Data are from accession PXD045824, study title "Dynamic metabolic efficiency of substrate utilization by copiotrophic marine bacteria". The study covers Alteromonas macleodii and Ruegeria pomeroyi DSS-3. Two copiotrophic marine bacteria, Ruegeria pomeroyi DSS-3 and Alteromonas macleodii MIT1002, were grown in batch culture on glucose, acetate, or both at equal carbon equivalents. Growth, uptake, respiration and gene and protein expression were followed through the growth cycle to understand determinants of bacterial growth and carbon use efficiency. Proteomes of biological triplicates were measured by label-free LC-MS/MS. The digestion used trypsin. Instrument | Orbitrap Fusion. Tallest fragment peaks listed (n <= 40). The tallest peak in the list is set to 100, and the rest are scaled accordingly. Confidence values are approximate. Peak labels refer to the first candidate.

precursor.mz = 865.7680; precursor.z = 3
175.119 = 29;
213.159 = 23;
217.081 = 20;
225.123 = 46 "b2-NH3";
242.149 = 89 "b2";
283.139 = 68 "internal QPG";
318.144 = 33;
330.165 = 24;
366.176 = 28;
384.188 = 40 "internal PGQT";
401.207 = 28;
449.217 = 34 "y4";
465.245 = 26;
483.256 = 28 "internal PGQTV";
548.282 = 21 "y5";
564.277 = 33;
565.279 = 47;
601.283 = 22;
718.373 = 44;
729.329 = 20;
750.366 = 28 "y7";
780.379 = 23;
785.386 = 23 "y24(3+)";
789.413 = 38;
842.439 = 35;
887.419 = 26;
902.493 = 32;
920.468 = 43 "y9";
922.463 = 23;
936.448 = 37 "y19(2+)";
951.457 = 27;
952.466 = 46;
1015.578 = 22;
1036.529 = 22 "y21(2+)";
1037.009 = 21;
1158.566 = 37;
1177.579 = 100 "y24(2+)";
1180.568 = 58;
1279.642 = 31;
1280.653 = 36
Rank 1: LQPGQTVVEATSGNTGIGLAMVC(cam)AAK + a sodium ion in place of a proton (+21.982 Da) (site open), 40%